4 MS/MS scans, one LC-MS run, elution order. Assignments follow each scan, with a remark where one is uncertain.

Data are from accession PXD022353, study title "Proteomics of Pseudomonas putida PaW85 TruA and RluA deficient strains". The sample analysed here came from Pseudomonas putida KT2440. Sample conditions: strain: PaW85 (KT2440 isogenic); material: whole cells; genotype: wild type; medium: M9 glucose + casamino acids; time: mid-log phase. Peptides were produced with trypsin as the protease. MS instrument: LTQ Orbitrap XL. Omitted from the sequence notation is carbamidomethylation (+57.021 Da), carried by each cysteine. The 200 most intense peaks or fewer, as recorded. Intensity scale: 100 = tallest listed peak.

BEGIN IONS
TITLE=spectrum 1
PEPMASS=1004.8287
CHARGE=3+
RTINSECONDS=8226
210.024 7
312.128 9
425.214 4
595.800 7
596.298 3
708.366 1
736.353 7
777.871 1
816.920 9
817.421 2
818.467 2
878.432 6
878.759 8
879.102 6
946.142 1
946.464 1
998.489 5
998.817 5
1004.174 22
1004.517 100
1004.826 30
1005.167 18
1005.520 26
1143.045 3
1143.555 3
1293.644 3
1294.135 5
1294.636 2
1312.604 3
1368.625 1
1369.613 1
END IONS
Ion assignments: {"312.13": "b3", "998.49": "prec-NH3+++", "1294.14": "y24++ isotope", "998.82": "prec-NH3+++ isotope", "425.21": "b4", "1143.56": "y21++ isotope", "1293.64": "y24++", "1143.05": "y21++", "1294.64": "y24++ 2nd isotope", "818.47": "y7", "1368.63": "b26++", "946.14": "y26+++", "708.37": "b7-H2O"}
Call: SSHLTSIGHFTEAGTDETAHLSLDDLKK as its M+2 isotope
Certainty: about even, 60%
Also possible: none of these [about even, 40%]
Measured neutral mass: 3011.464 Da (M+2 peak)

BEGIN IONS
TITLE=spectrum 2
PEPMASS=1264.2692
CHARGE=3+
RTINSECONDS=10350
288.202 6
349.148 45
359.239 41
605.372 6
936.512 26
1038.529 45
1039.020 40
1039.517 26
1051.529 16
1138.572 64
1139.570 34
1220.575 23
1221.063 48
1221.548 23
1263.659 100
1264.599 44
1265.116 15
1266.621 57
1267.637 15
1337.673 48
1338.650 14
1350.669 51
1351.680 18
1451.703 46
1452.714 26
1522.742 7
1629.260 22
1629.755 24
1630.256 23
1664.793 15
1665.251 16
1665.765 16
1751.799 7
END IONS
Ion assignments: {"1138.57": "y10", "1266.62": "y11", "1350.67": "b13", "1337.67": "y12", "1451.70": "y13", "349.15": "b3", "359.24": "y3", "1139.57": "y10 isotope", "1452.71": "y13 isotope", "936.51": "y8", "1629.76": "y30++ isotope", "1630.26": "y30++ 2nd isotope", "1220.58": "y22++", "1629.26": "y30++", "1351.68": "b13 isotope", "1051.53": "y9", "1664.79": "y31++", "1522.74": "y14", "1751.80": "y16", "288.20": "y2", "605.37": "y5"}
Call: GQYIAGYSEGKPVPGYLEEDNANAQSDTETFVALR as its M+1 isotope
Certainty: highly likely, 90%
Chemical formula: C166H249N43O59
Calculated mass: 3788.7806 Da
Measured neutral mass: 3789.786 Da (M+1 peak)
Residues whose order the peaks leave open: G1-Y3, G6-V13, P14-E19, D20-N21, T28-T30, F31-V32, L34-R35

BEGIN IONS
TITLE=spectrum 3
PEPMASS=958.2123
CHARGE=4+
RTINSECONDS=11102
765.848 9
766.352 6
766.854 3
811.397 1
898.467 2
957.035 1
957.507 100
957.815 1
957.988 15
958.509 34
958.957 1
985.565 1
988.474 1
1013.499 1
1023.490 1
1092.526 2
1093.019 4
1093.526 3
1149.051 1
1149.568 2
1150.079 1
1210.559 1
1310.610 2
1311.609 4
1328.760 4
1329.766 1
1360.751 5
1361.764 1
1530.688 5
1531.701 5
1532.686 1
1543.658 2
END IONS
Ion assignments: {"765.85": "y15++", "766.35": "y15++ isotope", "1530.69": "y15", "1531.70": "y15 isotope", "1093.02": "b20++ isotope", "1093.53": "b20++ 2nd isotope", "766.85": "y15++ 2nd isotope", "1092.53": "b20++", "811.40": "b15++", "988.47": "y10", "1149.05": "b21++"}
Call: AAETASGYIQHHLQNLTYGQLPDGSWGFAHSAAEAK as its M+3 isotope
Certainty: about even, 55%
Also possible: none of these [about even, 45%]
Measured neutral mass: 3828.820 Da (M+3 peak)

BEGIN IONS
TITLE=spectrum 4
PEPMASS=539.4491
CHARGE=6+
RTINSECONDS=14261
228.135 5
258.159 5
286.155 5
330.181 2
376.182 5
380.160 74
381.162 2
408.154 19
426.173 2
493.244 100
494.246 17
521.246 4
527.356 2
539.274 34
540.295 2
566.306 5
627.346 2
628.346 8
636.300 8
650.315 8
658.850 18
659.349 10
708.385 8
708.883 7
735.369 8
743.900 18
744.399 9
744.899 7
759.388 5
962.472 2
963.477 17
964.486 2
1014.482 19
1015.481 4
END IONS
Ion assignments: {"743.90": "y14++", "658.85": "y12++", "659.35": "y12++ isotope", "744.40": "y14++ isotope", "650.32": "b11++", "708.39": "y13++", "744.90": "y14++ 2nd isotope", "708.88": "y13++ isotope", "566.31": "y10++", "286.16": "b2", "228.14": "internal GGI", "258.16": "a2", "527.36": "y5"}
Call: VWDQSGRELIDFAGGIAVNALGHCHPALVK as its M+1 isotope
Certainty: highly likely, 90%
Chemical formula: C144H224N42O41S
Calculated mass: 3229.6455 Da
Measured neutral mass: 3230.651 Da (M+1 peak)
Residues whose order the peaks leave open: V1-W2, D3-D11, F12-I16, N19-A20, L21-H25, P26-K30